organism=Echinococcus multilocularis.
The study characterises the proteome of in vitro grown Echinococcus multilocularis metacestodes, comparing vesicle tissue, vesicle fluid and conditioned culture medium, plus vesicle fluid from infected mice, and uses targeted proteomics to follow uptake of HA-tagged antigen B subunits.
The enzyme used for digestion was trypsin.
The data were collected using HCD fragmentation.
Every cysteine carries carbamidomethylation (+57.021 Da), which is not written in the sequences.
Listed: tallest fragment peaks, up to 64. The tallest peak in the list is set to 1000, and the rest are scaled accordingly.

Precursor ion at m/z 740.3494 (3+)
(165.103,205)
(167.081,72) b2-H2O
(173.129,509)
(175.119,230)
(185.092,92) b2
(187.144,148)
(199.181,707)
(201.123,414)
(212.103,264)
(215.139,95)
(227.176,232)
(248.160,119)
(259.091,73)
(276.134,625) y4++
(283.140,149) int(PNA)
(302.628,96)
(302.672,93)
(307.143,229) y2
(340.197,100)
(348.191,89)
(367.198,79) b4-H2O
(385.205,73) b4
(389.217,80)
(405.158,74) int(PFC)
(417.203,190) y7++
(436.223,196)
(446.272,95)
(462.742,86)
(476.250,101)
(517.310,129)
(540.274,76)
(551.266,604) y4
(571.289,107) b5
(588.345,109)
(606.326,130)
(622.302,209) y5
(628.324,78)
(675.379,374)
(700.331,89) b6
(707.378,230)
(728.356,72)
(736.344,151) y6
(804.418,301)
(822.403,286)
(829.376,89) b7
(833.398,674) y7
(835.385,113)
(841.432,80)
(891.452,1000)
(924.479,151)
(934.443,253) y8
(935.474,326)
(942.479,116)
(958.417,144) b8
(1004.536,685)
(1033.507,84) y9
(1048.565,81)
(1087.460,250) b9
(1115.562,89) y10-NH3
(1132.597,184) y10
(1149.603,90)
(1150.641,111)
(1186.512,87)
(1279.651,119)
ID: SPSLWEEEEVVTPNAPFCK
Certainty: 0.99
Alternative assignments: none
PTMs: only the fixed ones
Monoisotopic mass: 2218.0252 Da
Order taken from the database: S1-P2, S3-L4, P16-F17, C18-K19